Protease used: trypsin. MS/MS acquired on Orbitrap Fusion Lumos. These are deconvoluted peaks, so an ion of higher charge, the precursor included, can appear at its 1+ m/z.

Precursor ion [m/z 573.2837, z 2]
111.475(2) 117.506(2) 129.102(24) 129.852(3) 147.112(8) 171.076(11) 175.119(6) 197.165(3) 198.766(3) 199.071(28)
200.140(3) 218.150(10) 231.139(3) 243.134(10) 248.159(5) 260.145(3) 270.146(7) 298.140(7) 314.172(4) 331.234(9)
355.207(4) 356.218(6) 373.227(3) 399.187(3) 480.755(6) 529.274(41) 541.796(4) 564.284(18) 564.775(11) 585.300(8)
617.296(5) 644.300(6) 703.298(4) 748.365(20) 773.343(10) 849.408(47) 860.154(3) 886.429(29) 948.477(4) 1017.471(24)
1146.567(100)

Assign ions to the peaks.
175.119 is y1, 260.145 is b2, 373.227 is b3, 529.274 is y4, 564.284 is p-H2O^2, 564.775 is p-NH3^2, 617.296 is b5, 644.300 is y5, 773.343 is y6, 886.429 is y7, 1017.471 is y8

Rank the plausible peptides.
KMLEDPQER [almost certain, 99%]

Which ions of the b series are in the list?
b2, b3 and b5.